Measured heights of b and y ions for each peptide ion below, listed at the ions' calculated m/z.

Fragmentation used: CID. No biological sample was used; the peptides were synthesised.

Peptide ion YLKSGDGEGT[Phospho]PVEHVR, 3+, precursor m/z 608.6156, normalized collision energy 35
175.119|60 [y1]
274.187|90 [y2]
275.155|40 [b5^2]
277.155|110 [b2]
320.182|30 [y5^2]
332.669|40 [b6^2]
361.179|100 [b7^2]
368.709|820 [y6^2]
405.250|30 [b3]
411.246|160 [y3]
454.211|60 [b9^2]
459.216|100 [y7^2]
487.726|160 [y8^2]
492.282|200 [b4]
540.289|360 [y4]
544.718|180 [b10^2]
549.303|110 [b5]
552.248|280 [y9^2]
580.758|1000 [y10^2]
593.245|220 [b11^2]
638.272|90 [y11^2]
639.357|110 [y5]
642.779|120 [b12^2]
664.330|360 [b6]
666.783|80 [y12^2]
707.300|70 [b13^2]
710.299|270 [y13^2]
721.352|70 [b7]
736.410|370 [y6]
774.346|500 [y14^2]
775.830|70 [b14^2]
825.364|250 [b15^2]
830.888|60 [y15^2]
850.394|150 [b8]
907.416|60 [b9]
917.424|50 [y7]
974.445|90 [y8]
1088.430|80 [b10]
1185.482|30 [b11]
1284.551|10 [b12]

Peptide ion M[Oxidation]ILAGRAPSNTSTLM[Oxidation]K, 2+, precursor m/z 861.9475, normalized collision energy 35
294.148|250 [y2]
374.211|167 [b3]
407.232|167 [y3]
508.280|167 [y4]
564.795|83 [b11^2]
595.312|167 [y5]
658.370|333 [b6]
675.346|250 [y13^2]
696.360|250 [y6]
715.377|250 [b14^2]
729.408|500 [b7]
731.888|1000 [y14^2]
788.895|667 [b15^2]
810.403|83 [y7]
826.460|250 [b8]
913.492|167 [b9]
994.487|500 [y9]
1027.535|167 [b10]
1065.525|250 [y10]
1128.583|333 [b11]
1215.615|333 [b12]
1278.647|250 [y12]
1316.663|250 [b13]
1349.684|167 [y13]
1429.747|667 [b14]
1462.768|83 [y14]
1576.782|250 [b15]

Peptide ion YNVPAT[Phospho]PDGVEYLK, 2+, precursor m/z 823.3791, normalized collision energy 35
260.197|20 [y2]
278.114|340 [b2]
377.182|230 [b3]
423.260|30 [y3]
460.740|20 [y8^2]
474.235|10 [b4]
545.272|60 [b5]
551.247|10 [y9^2]
552.303|90 [y4]
586.765|130 [y10^2]
635.292|1000 [y11^2]
651.371|20 [y5]
684.826|370 [y12^2]
708.393|130 [y6]
726.286|30 [b6]
741.847|30 [y13^2]
920.472|400 [y8]
938.366|60 [b8]
995.387|30 [b9]
1094.455|40 [b10]
1101.486|40 [y9]
1172.523|80 [y10]
1223.498|40 [b11]
1269.576|910 [y11]
1368.645|40 [y12]
1386.561|30 [b12]
1499.645|40 [b13]

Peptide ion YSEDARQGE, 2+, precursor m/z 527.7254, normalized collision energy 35
205.082|117 [y2]
251.103|367 [b2]
333.140|83 [y3]
361.659|233 [b6^2]
380.145|83 [b3]
402.678|83 [y7^2]
425.688|83 [b7^2]
446.194|83 [y8^2]
454.199|183 [b8^2]
489.242|350 [y4]
495.172|367 [b4]
560.279|417 [y5]
566.209|83 [b5]
675.306|600 [y6]
722.310|250 [b6]
804.348|1000 [y7]
850.369|133 [b7]
891.380|267 [y8]
907.390|117 [b8]

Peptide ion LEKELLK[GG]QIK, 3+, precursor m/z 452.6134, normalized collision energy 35
147.113|90 [y1]
186.118|20 [b3^2]
243.134|160 [b2]
250.639|20 [b4^2]
260.197|80 [y2]
307.181|40 [b5^2]
315.700|120 [y4^2]
363.723|60 [b6^2]
371.229|120 [b3]
372.242|160 [y5^2]
388.255|140 [y3]
428.784|200 [y6^2]
484.792|160 [b7^2]
493.306|60 [y7^2]
500.271|170 [b4]
548.822|230 [b8^2]
557.353|690 [y8^2]
605.364|290 [b9^2]
613.356|480 [b5]
621.874|1000 [y9^2]
630.393|320 [y4]
726.440|140 [b6]
743.477|30 [y5]
856.561|10 [y6]
985.604|10 [y7]

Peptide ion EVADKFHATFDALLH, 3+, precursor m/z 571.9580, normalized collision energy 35
229.118|103 [b2]
269.161|162 [y2]
300.155|88 [b3]
358.192|59 [y6^2]
382.245|59 [y3]
408.716|44 [y7^2]
414.206|88 [b7^2]
415.182|44 [b4]
444.235|59 [y8^2]
449.725|103 [b8^2]
453.282|353 [y4]
500.248|88 [b9^2]
512.764|74 [y9^2]
543.277|74 [b5]
573.783|44 [b10^2]
586.298|235 [y10^2]
631.296|235 [b11^2]
650.346|294 [y11^2]
666.815|74 [b12^2]
690.346|44 [b6]
707.859|206 [y12^2]
715.377|897 [y6]
723.357|191 [b13^2]
743.378|1000 [y13^2]
779.899|574 [b14^2]
792.912|29 [y14^2]
816.425|794 [y7]
827.405|74 [b7]
887.462|382 [y8]
898.442|15 [b8]
1146.558|29 [b10]

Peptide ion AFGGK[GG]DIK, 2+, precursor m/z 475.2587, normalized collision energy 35
147.113|50 [y1]
219.113|200 [b2]
260.197|350 [y2]
276.134|40 [b3]
337.695|10 [y5^2]
366.206|90 [y6^2]
375.224|40 [y3]
439.740|240 [y7^2]
575.294|30 [b5]
617.362|30 [y4]
674.383|90 [y5]
690.321|460 [b6]
731.405|1000 [y6]
803.405|110 [b7]

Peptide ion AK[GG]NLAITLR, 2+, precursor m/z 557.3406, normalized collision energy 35
175.119|50 [y1]
271.158|200 [b4^2]
288.203|90 [y2]
314.182|220 [b2]
389.251|700 [y3]
413.743|30 [b7^2]
428.225|160 [b3]
470.285|40 [b8^2]
502.335|380 [y4]
521.822|160 [y8^2]
541.309|250 [b4]
573.372|530 [y5]
612.346|180 [b5]
686.456|270 [y6]
725.430|340 [b6]
800.499|1000 [y7]
826.478|80 [b7]
939.562|90 [b8]

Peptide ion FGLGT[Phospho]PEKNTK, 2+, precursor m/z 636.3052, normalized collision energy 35
205.097|90 [b2]
248.160|120 [y2]
310.174|10 [y5^2]
318.181|60 [b3]
358.701|80 [y6^2]
362.203|200 [y3]
375.203|60 [b4]
449.208|40 [y7^2]
455.707|40 [b8^2]
477.718|80 [y8^2]
490.298|320 [y4]
512.729|120 [b9^2]
534.260|360 [y9^2]
556.217|120 [b5]
562.771|270 [y10^2]
563.252|180 [b10^2]
619.341|450 [y5]
653.269|10 [b6]
716.394|1000 [y6]
782.312|110 [b7]
897.408|80 [y7]
910.407|200 [b8]
954.429|90 [y8]
1024.450|90 [b9]
1067.513|10 [y9]
1124.535|70 [y10]
1125.498|160 [b10]

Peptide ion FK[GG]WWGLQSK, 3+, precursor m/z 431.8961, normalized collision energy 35
147.113|10 [y1]
181.605|20 [y3^2]
234.145|50 [y2]
238.147|50 [y4^2]
266.658|120 [y5^2]
288.650|110 [b3^2]
359.698|170 [y6^2]
362.203|240 [y3]
381.690|840 [b4^2]
390.214|100 [b2]
410.200|200 [b5^2]
452.737|240 [y7^2]
466.742|230 [b6^2]
475.287|330 [y4]
530.772|80 [b7^2]
532.309|1000 [y5]
573.806|50 [y8^2]
574.288|30 [b8^2]
576.293|120 [b3]
718.388|30 [y6]
762.372|80 [b4]
819.394|50 [b5]

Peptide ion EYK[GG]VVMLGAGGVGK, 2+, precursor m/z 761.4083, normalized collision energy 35
303.203|30 [y3]
360.224|50 [y4]
417.246|160 [y5]
488.283|150 [y6]
489.260|80 [b7^2]
517.771|100 [b8^2]
535.251|370 [b3]
545.304|870 [y7]
610.311|10 [b11^2]
615.355|380 [y12^2]
634.320|120 [b4]
658.388|430 [y8]
659.845|170 [b12^2]
688.356|40 [b13^2]
696.887|90 [y13^2]
733.388|150 [b5]
789.429|840 [y9]
864.428|60 [b6]
888.497|1000 [y10]
977.512|190 [b7]
987.566|670 [y11]
1034.534|40 [b8]
1105.571|50 [b9]
1162.593|20 [b10]
1219.614|10 [b11]
1229.703|20 [y12]
1318.682|60 [b12]
1375.704|20 [b13]

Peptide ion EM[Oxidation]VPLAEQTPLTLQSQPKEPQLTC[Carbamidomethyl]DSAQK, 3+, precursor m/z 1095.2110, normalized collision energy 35
376.154|30 [b3]
433.241|20 [y4]
657.328|30 [b6]
751.369|80 [y13^2]
786.370|20 [b7]
809.346|10 [y7]
815.399|20 [y14^2]
858.915|50 [y15^2]
914.429|60 [b8]
922.430|10 [y8]
922.944|40 [y16^2]
979.486|40 [y17^2]
1004.525|20 [b18^2]
1015.477|40 [b9]
1030.010|60 [y18^2]
1050.488|20 [y9]
1069.046|50 [b19^2]
1135.078|440 [y20^2]
1147.541|50 [y10]
1185.602|260 [y21^2]
1249.631|220 [y22^2]
1276.584|10 [y11]
1288.667|10 [b23^2]
1314.153|430 [y23^2]
1349.671|390 [y24^2]
1404.679|10 [y12]
1406.213|40 [y25^2]
1454.740|1000 [y26^2]
1501.732|20 [y13]
1504.274|40 [y27^2]
1505.231|90 [b27^2]
1569.260|10 [b28^2]

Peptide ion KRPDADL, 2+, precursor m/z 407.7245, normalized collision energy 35
132.102|70 [y1]
247.129|70 [y2]
249.145|10 [b4^2]
284.664|30 [b5^2]
285.203|100 [b2]
318.166|50 [y3]
342.177|1000 [b6^2]
343.677|50 [y6^2]
382.256|20 [b3]
497.283|140 [b4]
530.246|180 [y5]
568.320|80 [b5]
683.347|130 [b6]
686.347|40 [y6]